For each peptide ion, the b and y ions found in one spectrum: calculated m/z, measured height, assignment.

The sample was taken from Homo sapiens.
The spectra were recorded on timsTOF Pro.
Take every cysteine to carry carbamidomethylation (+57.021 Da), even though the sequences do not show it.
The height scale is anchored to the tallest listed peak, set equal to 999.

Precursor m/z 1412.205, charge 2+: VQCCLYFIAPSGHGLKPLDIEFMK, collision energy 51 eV
- [388.165, 999] "b3"
- [425.222, 493] "y3"
- [554.264, 150] "y4"
- [667.348, 862] "y5"
- [782.375, 534] "y6"
- [824.343, 178] "b6"
- [992.512, 397] "y8"
- [1084.495, 534] "b8"
- [1155.533, 465] "b9"
- [1290.713, 397] "y11"
- [1668.878, 807] "y15"

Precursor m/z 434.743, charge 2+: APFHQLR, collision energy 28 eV
- [288.203, 91] "y2"
- [316.166, 44] "b3"
- [416.262, 388] "y3"
- [453.224, 15] "b4"
- [553.320, 999] "y4"
- [581.283, 29] "b5"
- [700.389, 625] "y5"
- [797.442, 130] "y6"

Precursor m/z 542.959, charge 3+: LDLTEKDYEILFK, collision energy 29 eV
- [229.118, 331] "b2"
- [294.181, 435] "y2"
- [407.265, 999] "y3"
- [520.349, 148] "y4"
- [528.292, 345] "y8^2"
- [592.814, 426] "y9^2"
- [643.337, 475] "y10^2"
- [649.392, 237] "y5"
- [699.879, 556] "y11^2"
- [700.388, 278] "b6"
- [757.393, 354] "y12^2"
- [812.455, 269] "y6"
- [815.415, 197] "b7"
- [927.482, 237] "y7"
- [1055.577, 63] "y8"
- [1107.521, 197] "b9"
- [1184.620, 90] "y9"
- [1285.667, 45] "y10"

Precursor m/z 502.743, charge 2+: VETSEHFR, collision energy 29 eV
- [229.118, 145] "b2"
- [322.187, 139] "y2"
- [417.198, 302] "b4"
- [459.246, 484] "y3"
- [588.289, 455] "y4"
- [675.321, 389] "y5"
- [776.369, 999] "y6"
- [905.411, 134] "y7"

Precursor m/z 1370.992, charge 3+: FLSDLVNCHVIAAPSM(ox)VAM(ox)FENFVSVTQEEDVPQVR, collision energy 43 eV
- [499.299, 823] "y4"
- [598.367, 400] "y5"
- [675.371, 259] "b6"
- [713.394, 253] "y6"
- [789.414, 118] "b7"
- [842.437, 71] "y7"
- [971.479, 511] "y8"
- [971.482, 182] "b18^2"
- [1044.999, 288] "b19^2"
- [1086.504, 282] "b9"
- [1099.538, 212] "y9"
- [1118.534, 141] "b20^2"
- [1121.028, 194] "y19^2"
- [1183.055, 59] "b21^2"
- [1185.572, 347] "b10"
- [1200.585, 282] "y10"
- [1240.076, 282] "b22^2"
- [1287.596, 382] "y22^2"
- [1299.654, 59] "y11"
- [1336.123, 329] "y23^2"
- [1363.145, 582] "b24^2"
- [1369.693, 306] "b12"
- [1371.641, 999] "y24^2"
- [1386.686, 217] "y12"
- [1406.661, 118] "b25^2"
- [1440.730, 241] "b13"
- [1570.748, 311] "b28^2"